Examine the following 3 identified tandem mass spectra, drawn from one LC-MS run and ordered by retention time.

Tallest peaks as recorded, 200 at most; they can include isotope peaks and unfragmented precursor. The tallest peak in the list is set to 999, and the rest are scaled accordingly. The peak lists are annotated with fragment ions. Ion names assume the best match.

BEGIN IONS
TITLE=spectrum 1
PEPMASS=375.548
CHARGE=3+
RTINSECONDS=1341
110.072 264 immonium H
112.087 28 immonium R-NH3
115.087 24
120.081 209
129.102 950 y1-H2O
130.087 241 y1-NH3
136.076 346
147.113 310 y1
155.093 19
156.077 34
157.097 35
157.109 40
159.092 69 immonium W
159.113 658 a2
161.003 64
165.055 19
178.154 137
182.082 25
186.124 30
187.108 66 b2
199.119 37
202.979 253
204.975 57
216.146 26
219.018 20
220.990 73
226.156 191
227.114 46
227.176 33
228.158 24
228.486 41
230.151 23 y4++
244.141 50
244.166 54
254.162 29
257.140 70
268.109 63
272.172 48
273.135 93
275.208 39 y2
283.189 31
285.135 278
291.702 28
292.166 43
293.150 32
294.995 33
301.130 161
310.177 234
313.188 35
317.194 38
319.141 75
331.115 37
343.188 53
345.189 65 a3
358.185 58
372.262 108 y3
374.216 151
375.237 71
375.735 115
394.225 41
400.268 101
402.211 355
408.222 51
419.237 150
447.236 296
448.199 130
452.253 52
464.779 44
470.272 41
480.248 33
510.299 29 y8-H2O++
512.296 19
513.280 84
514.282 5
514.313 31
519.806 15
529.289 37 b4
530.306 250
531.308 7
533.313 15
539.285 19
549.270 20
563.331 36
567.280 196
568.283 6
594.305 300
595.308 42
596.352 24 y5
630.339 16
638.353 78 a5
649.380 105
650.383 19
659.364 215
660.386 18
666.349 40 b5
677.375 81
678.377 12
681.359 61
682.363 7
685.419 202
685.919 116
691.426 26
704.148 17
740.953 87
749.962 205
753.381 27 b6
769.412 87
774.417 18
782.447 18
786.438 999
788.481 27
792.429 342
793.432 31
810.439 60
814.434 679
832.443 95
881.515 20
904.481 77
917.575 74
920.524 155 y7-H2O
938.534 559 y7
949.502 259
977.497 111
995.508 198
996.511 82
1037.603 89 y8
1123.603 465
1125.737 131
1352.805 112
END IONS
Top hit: SVWRHSPKK (near certain)
Looks chimeric with: RSTGKFHYK [z=3] - 244.141 -> b2, 310.177 -> y2, 402.211 -> b4, 447.236 -> y3, 530.306 -> b5, 594.305 -> y4, 677.375 -> b6, 814.434 -> b7, 977.497 -> b8

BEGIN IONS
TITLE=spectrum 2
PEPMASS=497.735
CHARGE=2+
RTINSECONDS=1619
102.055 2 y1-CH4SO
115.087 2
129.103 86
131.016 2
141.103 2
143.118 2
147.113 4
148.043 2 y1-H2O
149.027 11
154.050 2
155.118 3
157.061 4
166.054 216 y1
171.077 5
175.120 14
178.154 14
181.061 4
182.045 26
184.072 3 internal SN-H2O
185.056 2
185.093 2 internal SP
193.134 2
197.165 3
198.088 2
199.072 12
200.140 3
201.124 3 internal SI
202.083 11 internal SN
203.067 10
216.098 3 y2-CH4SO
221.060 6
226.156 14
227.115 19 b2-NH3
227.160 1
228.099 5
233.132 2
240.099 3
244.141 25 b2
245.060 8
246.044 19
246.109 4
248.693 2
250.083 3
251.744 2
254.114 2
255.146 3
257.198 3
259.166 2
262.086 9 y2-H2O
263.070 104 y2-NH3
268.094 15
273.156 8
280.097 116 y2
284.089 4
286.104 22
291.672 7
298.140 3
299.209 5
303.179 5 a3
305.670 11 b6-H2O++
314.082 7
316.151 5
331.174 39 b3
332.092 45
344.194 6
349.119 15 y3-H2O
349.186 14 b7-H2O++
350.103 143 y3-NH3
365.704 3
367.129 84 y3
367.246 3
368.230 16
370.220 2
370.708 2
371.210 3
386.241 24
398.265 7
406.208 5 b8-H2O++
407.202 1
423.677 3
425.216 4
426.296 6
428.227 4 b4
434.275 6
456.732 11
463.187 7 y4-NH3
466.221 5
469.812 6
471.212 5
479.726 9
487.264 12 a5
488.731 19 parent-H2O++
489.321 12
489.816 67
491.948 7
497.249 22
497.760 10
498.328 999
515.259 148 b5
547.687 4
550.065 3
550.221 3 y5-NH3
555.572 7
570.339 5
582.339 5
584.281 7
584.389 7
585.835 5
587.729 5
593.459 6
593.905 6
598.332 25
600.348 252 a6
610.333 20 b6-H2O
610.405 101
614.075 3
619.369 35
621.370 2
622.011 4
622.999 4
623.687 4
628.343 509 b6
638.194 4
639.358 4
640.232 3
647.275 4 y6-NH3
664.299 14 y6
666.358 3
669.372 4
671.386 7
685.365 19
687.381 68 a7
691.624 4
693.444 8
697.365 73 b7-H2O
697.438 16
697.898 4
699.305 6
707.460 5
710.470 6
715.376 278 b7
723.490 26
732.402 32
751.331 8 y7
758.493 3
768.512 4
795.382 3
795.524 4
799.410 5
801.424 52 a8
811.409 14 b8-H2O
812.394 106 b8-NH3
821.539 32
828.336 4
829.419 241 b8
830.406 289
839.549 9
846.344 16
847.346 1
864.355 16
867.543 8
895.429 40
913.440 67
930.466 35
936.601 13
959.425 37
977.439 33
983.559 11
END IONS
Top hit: SRSPSISNM[Oxidation] (near certain)

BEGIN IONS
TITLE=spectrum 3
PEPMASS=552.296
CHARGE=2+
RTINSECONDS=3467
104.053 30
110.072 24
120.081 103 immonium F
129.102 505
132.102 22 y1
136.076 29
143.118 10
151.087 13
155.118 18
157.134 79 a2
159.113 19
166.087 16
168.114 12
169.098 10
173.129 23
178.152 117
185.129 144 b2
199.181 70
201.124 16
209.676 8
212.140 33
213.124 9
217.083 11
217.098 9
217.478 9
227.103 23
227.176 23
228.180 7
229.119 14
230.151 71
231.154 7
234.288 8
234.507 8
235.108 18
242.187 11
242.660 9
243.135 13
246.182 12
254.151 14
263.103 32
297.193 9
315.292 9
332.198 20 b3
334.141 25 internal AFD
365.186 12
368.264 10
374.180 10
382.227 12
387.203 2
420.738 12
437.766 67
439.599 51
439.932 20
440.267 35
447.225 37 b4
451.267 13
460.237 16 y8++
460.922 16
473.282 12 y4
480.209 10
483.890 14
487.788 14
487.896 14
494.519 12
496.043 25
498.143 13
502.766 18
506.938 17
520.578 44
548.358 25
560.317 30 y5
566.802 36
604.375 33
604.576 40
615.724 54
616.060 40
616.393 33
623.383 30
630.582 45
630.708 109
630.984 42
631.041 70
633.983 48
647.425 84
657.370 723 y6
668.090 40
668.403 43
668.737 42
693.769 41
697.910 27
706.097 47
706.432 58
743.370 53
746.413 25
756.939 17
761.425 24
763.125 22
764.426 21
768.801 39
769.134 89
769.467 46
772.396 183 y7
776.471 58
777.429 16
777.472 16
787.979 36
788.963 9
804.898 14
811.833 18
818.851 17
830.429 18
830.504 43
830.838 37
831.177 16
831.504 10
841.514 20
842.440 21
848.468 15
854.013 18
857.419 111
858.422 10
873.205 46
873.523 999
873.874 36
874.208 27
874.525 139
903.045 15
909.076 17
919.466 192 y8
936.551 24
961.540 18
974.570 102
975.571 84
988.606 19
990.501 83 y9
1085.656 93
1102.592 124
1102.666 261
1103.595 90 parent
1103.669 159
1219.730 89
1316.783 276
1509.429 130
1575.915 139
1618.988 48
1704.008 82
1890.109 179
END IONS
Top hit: LAFDPSGQRL (near certain)

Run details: Organism: Homo sapiens. A protease was not used on the sample before the peptides were measured. The instrument used was Q Exactive HF.